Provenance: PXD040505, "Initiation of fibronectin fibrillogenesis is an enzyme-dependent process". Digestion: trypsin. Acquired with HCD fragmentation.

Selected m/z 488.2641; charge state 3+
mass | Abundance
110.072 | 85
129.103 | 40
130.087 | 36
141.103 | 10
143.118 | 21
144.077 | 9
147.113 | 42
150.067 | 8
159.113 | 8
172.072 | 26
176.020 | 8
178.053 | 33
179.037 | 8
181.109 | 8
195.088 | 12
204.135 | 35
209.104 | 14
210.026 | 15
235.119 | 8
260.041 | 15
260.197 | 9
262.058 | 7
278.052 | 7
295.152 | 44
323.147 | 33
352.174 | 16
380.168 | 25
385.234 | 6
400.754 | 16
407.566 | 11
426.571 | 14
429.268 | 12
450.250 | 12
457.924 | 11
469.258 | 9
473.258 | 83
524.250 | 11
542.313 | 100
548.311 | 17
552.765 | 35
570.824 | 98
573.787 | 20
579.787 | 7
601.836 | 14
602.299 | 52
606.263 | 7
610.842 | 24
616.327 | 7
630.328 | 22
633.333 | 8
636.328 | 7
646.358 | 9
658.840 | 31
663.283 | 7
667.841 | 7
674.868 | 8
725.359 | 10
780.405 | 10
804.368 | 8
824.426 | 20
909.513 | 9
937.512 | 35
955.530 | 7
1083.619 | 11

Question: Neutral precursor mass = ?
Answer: The m/z less the proton mass (1.00728), all multiplied by 3, is 1461.770 Da.

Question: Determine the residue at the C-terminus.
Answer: Residue: lysine (K).

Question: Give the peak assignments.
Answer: 147.113 [y1 +K]; 260.197 [y2 +L]; 400.754 [y7++]; 1083.619 [y10 +PGE]; 542.313 [y10++]; 610.842 [y11++ +H]; 407.566 [y11+++]; 646.358 [y12++ +A]; 674.868 [y13++ +G]; 450.250 [y13+++]; 172.072 [b2 +[Carbamidomethyl]-GG]; 380.168 [b4 +AH]; 663.283 [b7 +PGE]; 552.765 [b11++]; 602.299 [b12++ +V]; 658.840 [b13++ +L]; 129.103 [y1-H2O]; 130.087 [y1-NH3]; 601.836 [y11-H2O++]; 144.077 [a2]; 352.174 [a4]; 181.109 [internal-AH-CO]; 209.104 [internal-AH]; 235.119 [internal-HP]; 110.072 [imm. H]

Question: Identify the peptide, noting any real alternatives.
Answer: [Carbamidomethyl]-GGAHPGEGRVEVLK (fairly confident)